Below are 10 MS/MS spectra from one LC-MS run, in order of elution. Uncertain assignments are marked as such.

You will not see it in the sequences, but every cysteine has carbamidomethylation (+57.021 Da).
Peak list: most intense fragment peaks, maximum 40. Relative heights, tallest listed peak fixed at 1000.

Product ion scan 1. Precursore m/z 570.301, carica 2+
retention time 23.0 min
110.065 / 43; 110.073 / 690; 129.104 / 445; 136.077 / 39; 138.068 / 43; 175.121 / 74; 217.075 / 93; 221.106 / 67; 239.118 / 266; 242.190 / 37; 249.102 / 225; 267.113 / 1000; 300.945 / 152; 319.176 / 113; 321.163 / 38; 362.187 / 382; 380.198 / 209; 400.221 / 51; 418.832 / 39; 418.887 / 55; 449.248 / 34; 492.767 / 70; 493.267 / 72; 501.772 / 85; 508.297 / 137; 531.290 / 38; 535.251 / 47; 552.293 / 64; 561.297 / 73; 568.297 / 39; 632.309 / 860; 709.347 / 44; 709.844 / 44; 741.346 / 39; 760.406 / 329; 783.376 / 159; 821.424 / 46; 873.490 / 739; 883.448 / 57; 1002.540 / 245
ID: HELKPSEGSR
Est. probability: 99%
Modified residues: none | Formula: C47H78N16O17 | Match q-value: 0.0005 | Protein: Large ribosomal subunit protein uL15 (rplO, A0A1D2LJQ8) | Residues: 4-13
Identified fragments:
110.065 / 43 ?; 110.073 / 690 H immonium; 129.104 / 445 ?; 136.077 / 39 ?; 138.068 / 43 ?; 175.121 / 74 y1; 217.075 / 93 ?; 221.106 / 67 ?; 239.118 / 266 a2; 242.190 / 37 internal LK; 249.102 / 225 b2-H2O; 267.113 / 1000 b2; 300.945 / 152 ?; 319.176 / 113 y3; 321.163 / 38 ?; 362.187 / 382 b3-H2O; 380.198 / 209 b3; 400.221 / 51 ?; 418.832 / 39 ?; 418.887 / 55 ?; 449.248 / 34 ?; 492.767 / 70 y9-H2O²⁺; 493.267 / 72 y9-H2O²⁺ isotope; 501.772 / 85 y9²⁺; 508.297 / 137 b4; 531.290 / 38 ?; 535.251 / 47 y5; 552.293 / 64 ?; 561.297 / 73 prec-H2O²⁺; 568.297 / 39 ?; 632.309 / 860 y6; 709.347 / 44 ?; 709.844 / 44 ?; 741.346 / 39 ?; 760.406 / 329 y7; 783.376 / 159 ?; 821.424 / 46 b7; 873.490 / 739 y8; 883.448 / 57 ?; 1002.540 / 245 y9

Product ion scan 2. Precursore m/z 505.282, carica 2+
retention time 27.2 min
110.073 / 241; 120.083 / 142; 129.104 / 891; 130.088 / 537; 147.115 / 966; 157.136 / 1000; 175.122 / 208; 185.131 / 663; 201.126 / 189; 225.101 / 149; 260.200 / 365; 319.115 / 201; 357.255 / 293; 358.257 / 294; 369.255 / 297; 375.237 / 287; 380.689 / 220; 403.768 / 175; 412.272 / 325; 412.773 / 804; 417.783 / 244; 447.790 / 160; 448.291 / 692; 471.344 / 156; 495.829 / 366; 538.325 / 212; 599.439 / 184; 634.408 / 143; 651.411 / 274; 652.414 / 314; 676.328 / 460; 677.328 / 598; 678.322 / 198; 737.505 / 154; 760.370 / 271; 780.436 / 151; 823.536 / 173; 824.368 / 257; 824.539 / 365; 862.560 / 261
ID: VENYKDLK as its M+1 isotope
Est. probability: 45%
Identified fragments:
110.073 / 241 ?; 120.083 / 142 ?; 129.104 / 891 ?; 130.088 / 537 y1-NH3; 147.115 / 966 y1; 157.136 / 1000 ?; 175.122 / 208 ?; 185.131 / 663 ?; 201.126 / 189 a2; 225.101 / 149 ?; 260.200 / 365 y2; 319.115 / 201 ?; 357.255 / 293 ?; 358.257 / 294 ?; 369.255 / 297 ?; 375.237 / 287 ?; 380.689 / 220 ?; 403.768 / 175 ?; 412.272 / 325 ?; 412.773 / 804 ?; 417.783 / 244 ?; 447.790 / 160 ?; 448.291 / 692 ?; 471.344 / 156 ?; 495.829 / 366 ?; 538.325 / 212 ?; 599.439 / 184 ?; 634.408 / 143 ?; 651.411 / 274 ?; 652.414 / 314 ?; 676.328 / 460 ?; 677.328 / 598 ?; 678.322 / 198 ?; 737.505 / 154 ?; 760.370 / 271 ?; 780.436 / 151 y6; 823.536 / 173 ?; 824.368 / 257 ?; 824.539 / 365 ?; 862.560 / 261 ?

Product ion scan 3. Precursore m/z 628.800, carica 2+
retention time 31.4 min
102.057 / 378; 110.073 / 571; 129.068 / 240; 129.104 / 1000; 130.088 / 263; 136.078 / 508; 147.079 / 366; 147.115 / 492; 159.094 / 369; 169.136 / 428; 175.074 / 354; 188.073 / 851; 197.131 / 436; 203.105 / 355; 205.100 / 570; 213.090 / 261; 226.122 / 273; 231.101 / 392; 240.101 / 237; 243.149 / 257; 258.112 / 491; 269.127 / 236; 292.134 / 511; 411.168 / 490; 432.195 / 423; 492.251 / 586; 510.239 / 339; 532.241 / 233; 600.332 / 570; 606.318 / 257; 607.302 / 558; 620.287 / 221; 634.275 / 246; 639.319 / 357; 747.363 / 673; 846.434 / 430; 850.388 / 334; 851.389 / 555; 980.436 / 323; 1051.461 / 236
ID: (+43.01)-TEHVIEDQDK
Est. probability: 85%
Modified residues: carbamylation on the N-terminus | Formula: C51H81N15O22 | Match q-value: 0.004 | Protein: Pyruvate kinase (pyk, A0A1D2LXA8) | Residues: 336-345
Identified fragments:
102.057 / 378 E immonium; 110.073 / 571 H immonium; 129.068 / 240 ?; 129.104 / 1000 y1-H2O; 130.088 / 263 y1-NH3; 136.078 / 508 ?; 147.079 / 366 ?; 147.115 / 492 y1; 159.094 / 369 ?; 169.136 / 428 ?; 175.074 / 354 ?; 188.073 / 851 ?; 197.131 / 436 ?; 203.105 / 355 ?; 205.100 / 570 ?; 213.090 / 261 ?; 226.122 / 273 ?; 231.101 / 392 ?; 240.101 / 237 ?; 243.149 / 257 ?; 258.112 / 491 ?; 269.127 / 236 ?; 292.134 / 511 ?; 411.168 / 490 b3; 432.195 / 423 ?; 492.251 / 586 y8²⁺; 510.239 / 339 b4; 532.241 / 233 ?; 600.332 / 570 ?; 606.318 / 257 ?; 607.302 / 558 ?; 620.287 / 221 prec-NH3²⁺; 634.275 / 246 y5; 639.319 / 357 ?; 747.363 / 673 y6; 846.434 / 430 y7; 850.388 / 334 ?; 851.389 / 555 ?; 980.436 / 323 ?; 1051.461 / 236 ?

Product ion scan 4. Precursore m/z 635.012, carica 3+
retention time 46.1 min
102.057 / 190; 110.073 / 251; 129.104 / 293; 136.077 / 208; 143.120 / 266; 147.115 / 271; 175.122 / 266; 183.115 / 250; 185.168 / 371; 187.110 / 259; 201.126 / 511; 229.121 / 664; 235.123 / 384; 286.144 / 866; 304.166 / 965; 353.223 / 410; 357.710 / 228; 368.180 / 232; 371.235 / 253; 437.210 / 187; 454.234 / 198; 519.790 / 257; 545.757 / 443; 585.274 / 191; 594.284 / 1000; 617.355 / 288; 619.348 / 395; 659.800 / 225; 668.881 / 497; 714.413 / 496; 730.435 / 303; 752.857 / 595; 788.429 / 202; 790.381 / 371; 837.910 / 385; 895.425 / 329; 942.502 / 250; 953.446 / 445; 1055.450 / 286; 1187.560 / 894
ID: VFRDVITEGGNPEEIVK as its M+1 isotope
Est. probability: 85%
Modified residues: none | Formula: C84H136N22O28 | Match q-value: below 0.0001 | Protein: Aspartyl/glutamyl-tRNA(Asn/Gln) amidotransferase subunit B (gatB, A0A1D2LXJ6) | Residues: 390-406
Identified fragments:
102.057 / 190 E immonium; 110.073 / 251 ?; 129.104 / 293 y1-H2O; 136.077 / 208 ?; 143.120 / 266 ?; 147.115 / 271 y1; 175.122 / 266 ?; 183.115 / 250 ?; 185.168 / 371 ?; 187.110 / 259 ?; 201.126 / 511 ?; 229.121 / 664 ?; 235.123 / 384 ?; 286.144 / 866 ?; 304.166 / 965 ?; 353.223 / 410 ?; 357.710 / 228 y6²⁺; 368.180 / 232 ?; 371.235 / 253 ?; 437.210 / 187 ?; 454.234 / 198 ?; 519.790 / 257 ?; 545.757 / 443 ?; 585.274 / 191 ?; 594.284 / 1000 ?; 617.355 / 288 y5; 619.348 / 395 ?; 659.800 / 225 ?; 668.881 / 497 ?; 714.413 / 496 y6; 730.435 / 303 b6; 752.857 / 595 ?; 788.429 / 202 ?; 790.381 / 371 ?; 837.910 / 385 ?; 895.425 / 329 ?; 942.502 / 250 y9; 953.446 / 445 ?; 1055.450 / 286 ?; 1187.560 / 894 ?

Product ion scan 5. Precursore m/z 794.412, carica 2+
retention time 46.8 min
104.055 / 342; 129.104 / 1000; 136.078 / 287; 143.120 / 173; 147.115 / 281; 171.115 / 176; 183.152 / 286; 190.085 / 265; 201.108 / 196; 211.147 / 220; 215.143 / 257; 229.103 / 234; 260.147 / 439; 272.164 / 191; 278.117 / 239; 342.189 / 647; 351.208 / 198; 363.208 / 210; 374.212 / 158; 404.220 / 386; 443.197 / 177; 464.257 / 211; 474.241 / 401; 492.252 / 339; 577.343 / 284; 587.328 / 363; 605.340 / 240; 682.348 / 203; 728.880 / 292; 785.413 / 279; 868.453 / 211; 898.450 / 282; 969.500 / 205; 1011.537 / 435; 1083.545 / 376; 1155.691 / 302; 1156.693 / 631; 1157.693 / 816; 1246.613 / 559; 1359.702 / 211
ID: no peptide assigned

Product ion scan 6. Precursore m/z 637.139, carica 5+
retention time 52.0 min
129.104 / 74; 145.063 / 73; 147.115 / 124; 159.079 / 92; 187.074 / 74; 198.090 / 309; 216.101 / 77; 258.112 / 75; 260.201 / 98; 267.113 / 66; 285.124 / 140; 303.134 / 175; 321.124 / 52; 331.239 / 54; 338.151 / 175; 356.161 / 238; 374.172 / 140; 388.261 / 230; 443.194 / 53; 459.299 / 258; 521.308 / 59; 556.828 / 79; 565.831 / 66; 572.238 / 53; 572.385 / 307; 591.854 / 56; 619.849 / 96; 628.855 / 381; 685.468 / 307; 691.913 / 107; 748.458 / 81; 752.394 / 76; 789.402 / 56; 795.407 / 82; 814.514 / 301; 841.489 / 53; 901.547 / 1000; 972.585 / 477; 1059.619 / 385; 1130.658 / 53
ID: unassigned

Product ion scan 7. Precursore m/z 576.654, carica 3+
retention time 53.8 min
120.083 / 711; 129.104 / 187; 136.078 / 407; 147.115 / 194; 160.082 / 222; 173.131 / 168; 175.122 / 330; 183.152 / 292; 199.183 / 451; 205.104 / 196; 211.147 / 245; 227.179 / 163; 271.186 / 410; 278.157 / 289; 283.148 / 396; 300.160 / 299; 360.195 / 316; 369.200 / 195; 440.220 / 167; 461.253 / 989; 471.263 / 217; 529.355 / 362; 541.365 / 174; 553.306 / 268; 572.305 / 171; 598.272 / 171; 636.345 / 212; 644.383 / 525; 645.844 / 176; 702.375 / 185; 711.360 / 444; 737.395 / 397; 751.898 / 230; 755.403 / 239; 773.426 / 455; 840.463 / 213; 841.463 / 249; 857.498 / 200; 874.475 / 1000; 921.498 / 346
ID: QT(-18.01)LLFSATMPDPIRR
Est. probability: 40%
Identified fragments:
120.083 / 711 F immonium; 129.104 / 187 ?; 136.078 / 407 ?; 147.115 / 194 ?; 160.082 / 222 ?; 173.131 / 168 ?; 175.122 / 330 y1; 183.152 / 292 ?; 199.183 / 451 ?; 205.104 / 196 ?; 211.147 / 245 ?; 227.179 / 163 ?; 271.186 / 410 y4²⁺; 278.157 / 289 ?; 283.148 / 396 ?; 300.160 / 299 ?; 360.195 / 316 ?; 369.200 / 195 ?; 440.220 / 167 ?; 461.253 / 989 ?; 471.263 / 217 ?; 529.355 / 362 ?; 541.365 / 174 y4; 553.306 / 268 ?; 572.305 / 171 y10²⁺; 598.272 / 171 ?; 636.345 / 212 ?; 644.383 / 525 ?; 645.844 / 176 y11²⁺; 702.375 / 185 ?; 711.360 / 444 ?; 737.395 / 397 ?; 751.898 / 230 ?; 755.403 / 239 ?; 773.426 / 455 ?; 840.463 / 213 ?; 841.463 / 249 ?; 857.498 / 200 ?; 874.475 / 1000 ?; 921.498 / 346 ?

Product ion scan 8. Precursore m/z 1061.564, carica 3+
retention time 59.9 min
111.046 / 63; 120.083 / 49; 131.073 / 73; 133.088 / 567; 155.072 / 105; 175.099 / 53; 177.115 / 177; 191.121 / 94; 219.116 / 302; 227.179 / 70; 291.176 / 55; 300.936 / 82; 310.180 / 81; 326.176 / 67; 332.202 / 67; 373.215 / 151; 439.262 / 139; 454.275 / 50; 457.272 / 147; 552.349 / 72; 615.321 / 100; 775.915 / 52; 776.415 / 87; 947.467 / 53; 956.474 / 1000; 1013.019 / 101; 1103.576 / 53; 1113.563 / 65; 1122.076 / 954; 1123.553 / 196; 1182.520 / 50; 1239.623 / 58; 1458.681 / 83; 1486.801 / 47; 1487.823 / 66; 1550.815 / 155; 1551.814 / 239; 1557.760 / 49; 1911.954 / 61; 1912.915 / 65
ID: GGLVAN(+0.98)VGIRAFIPGSLVTDHFVEDFSAYK as its M+2 isotope
Est. probability: 50%
Other possibilities: GGLVANVGIRAFIPGSLVTDHFVEDFSAYK as its M+3 isotope (prob. 10%)
A deamidated peptide is hard to tell from a heavier isotope of the unmodified one.
Identified fragments (best match):
111.046 / 63 ?; 120.083 / 49 F immonium; 131.073 / 73 ?; 133.088 / 567 ?; 155.072 / 105 ?; 175.099 / 53 ?; 177.115 / 177 ?; 191.121 / 94 internal AF-CO; 219.116 / 302 internal AF; 227.179 / 70 ?; 291.176 / 55 ?; 300.936 / 82 ?; 310.180 / 81 y2; 326.176 / 67 ?; 332.202 / 67 internal AFI; 373.215 / 151 ?; 439.262 / 139 ?; 454.275 / 50 internal PGSLV; 457.272 / 147 ?; 552.349 / 72 ?; 615.321 / 100 y5; 775.915 / 52 ?; 776.415 / 87 ?; 947.467 / 53 y17-H2O²⁺; 956.474 / 1000 y17²⁺; 1013.019 / 101 y18²⁺; 1103.576 / 53 ?; 1113.563 / 65 y20-NH3²⁺; 1122.076 / 954 y20²⁺; 1123.553 / 196 ?; 1182.520 / 50 ?; 1239.623 / 58 ?; 1458.681 / 83 y12; 1486.801 / 47 ?; 1487.823 / 66 ?; 1550.815 / 155 ?; 1551.814 / 239 ?; 1557.760 / 49 y13; 1911.954 / 61 y17; 1912.915 / 65 ?

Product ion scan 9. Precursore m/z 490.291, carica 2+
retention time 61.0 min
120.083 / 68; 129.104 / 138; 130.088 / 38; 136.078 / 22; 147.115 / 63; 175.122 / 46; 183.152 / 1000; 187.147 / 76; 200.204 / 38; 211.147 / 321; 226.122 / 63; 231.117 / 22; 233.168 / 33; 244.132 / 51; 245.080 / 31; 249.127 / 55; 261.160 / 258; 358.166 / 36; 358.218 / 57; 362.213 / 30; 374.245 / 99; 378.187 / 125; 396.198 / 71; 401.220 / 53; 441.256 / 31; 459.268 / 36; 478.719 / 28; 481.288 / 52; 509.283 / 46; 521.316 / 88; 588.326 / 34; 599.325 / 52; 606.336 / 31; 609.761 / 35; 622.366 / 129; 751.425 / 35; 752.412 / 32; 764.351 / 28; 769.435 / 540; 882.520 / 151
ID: PIFTFINK
Est. probability: 99%
Modified residues: none | Formula: C49H74N10O11 | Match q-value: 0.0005
Identified fragments:
120.083 / 68 F immonium; 129.104 / 138 y1-H2O; 130.088 / 38 y1-NH3; 136.078 / 22 ?; 147.115 / 63 y1; 175.122 / 46 ?; 183.152 / 1000 a2; 187.147 / 76 ?; 200.204 / 38 ?; 211.147 / 321 b2; 226.122 / 63 ?; 231.117 / 22 internal FT-H2O; 233.168 / 33 ?; 244.132 / 51 y2-NH3; 245.080 / 31 ?; 249.127 / 55 internal FT; 261.160 / 258 y2; 358.166 / 36 ?; 358.218 / 57 b3; 362.213 / 30 internal IFT; 374.245 / 99 y3; 378.187 / 125 internal FTF-H2O; 396.198 / 71 internal FTF; 401.220 / 53 ?; 441.256 / 31 b4-H2O; 459.268 / 36 b4; 478.719 / 28 ?; 481.288 / 52 prec-H2O²⁺; 509.283 / 46 internal IFTF; 521.316 / 88 y4; 588.326 / 34 b5-H2O; 599.325 / 52 ?; 606.336 / 31 b5; 609.761 / 35 ?; 622.366 / 129 y5; 751.425 / 35 y6-H2O; 752.412 / 32 y6-NH3; 764.351 / 28 ?; 769.435 / 540 y6; 882.520 / 151 y7

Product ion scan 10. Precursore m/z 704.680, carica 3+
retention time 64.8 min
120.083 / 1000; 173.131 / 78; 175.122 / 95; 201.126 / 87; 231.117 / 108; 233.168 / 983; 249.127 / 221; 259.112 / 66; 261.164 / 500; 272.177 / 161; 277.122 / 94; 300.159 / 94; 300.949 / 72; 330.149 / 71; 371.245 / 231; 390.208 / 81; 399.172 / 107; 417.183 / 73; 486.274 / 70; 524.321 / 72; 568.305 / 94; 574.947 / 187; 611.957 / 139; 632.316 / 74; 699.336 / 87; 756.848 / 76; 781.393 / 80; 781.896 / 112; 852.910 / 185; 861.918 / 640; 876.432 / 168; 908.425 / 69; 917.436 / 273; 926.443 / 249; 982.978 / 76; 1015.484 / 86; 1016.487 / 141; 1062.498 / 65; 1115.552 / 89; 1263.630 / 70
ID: FLEPIDVVVADGFGEDVPR with a calcium ion in place of two protons (+37.947 Da) (unlocalised)
Est. probability: 90%
Protein: Phosphoglycerate kinase (pgk, A0A1D2KJJ8) | Residues: 260-278
Identified fragments:
120.083 / 1000 F immonium; 173.131 / 78 ?; 175.122 / 95 y1; 201.126 / 87 ?; 231.117 / 108 ?; 233.168 / 983 a2; 249.127 / 221 ?; 259.112 / 66 ?; 261.164 / 500 b2; 272.177 / 161 y2; 277.122 / 94 ?; 300.159 / 94 ?; 300.949 / 72 ?; 330.149 / 71 ?; 371.245 / 231 y3; 390.208 / 81 b3; 399.172 / 107 ?; 417.183 / 73 ?; 486.274 / 70 y4; 524.321 / 72 ?; 568.305 / 94 ?; 574.947 / 187 y16³⁺; 611.957 / 139 ?; 632.316 / 74 ?; 699.336 / 87 ?; 756.848 / 76 y14²⁺; 781.393 / 80 ?; 781.896 / 112 ?; 852.910 / 185 y16-H2O²⁺; 861.918 / 640 y16²⁺; 876.432 / 168 y8; 908.425 / 69 ?; 917.436 / 273 y17-H2O²⁺; 926.443 / 249 y17²⁺; 982.978 / 76 y18²⁺; 1015.484 / 86 ?; 1016.487 / 141 ?; 1062.498 / 65 y10; 1115.552 / 89 ?; 1263.630 / 70 ?

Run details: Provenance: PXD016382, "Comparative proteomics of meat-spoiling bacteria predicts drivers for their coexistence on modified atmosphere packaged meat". Experimental condition: material: bacterial cells; medium: meat simulation medium; time: exponential growth phase. The protease here was trypsin. Instrument and fragmentation method: Q Exactive HF-X, HCD.